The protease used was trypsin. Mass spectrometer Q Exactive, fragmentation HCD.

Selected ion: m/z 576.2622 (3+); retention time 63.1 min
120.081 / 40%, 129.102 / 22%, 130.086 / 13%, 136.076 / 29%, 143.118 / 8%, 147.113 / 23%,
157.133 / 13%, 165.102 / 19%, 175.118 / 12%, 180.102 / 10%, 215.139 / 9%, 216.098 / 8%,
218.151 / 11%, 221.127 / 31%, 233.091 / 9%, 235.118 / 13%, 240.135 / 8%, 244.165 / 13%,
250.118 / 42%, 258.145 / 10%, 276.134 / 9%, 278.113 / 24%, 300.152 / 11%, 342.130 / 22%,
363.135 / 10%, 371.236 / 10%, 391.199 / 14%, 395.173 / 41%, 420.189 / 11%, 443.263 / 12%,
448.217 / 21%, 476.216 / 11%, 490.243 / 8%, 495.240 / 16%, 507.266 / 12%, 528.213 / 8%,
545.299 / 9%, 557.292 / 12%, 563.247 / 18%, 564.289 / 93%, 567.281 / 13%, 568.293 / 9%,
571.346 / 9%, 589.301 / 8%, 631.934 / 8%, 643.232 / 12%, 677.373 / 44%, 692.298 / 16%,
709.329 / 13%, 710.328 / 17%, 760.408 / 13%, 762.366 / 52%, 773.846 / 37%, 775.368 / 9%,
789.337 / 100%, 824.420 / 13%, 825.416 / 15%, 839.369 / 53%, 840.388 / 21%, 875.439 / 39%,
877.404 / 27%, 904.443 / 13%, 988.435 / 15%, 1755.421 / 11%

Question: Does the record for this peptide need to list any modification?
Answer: Yes, list oxidation on M4.

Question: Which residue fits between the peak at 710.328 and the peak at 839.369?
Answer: Measured gap 129.041 versus residue mass 129.043: a match to glutamate (E).

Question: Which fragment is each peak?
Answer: 147.11 y1 | 448.22 y3 | 563.25 y4 | 692.30 y5 | 789.34 y6 | 395.17 y6++ | 235.12 b2 | 495.24 b4 | 710.33 b6 | 839.37 b7 | 420.19 b7++ | 129.10 y1-H2O | 130.09 y1-NH3 | 216.10 y3-NH3++ | 775.37 b7-CH4SO | 342.13 internal PED | 363.14 internal M(ox)SQ | 476.22 internal LM(ox)SQ | 643.23 internal PEDWD

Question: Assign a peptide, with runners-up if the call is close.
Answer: PHLM(ox)SQEVPEDWDK
Conf.: near certain

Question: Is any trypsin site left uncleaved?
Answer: The peptide contains none.

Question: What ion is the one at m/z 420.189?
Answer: The signal at m/z 420.189 is annotated b7++: the first 7 residues (PHLMSQE), charge 2+.

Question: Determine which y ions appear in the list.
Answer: y1, y3, y4, y5 and y6.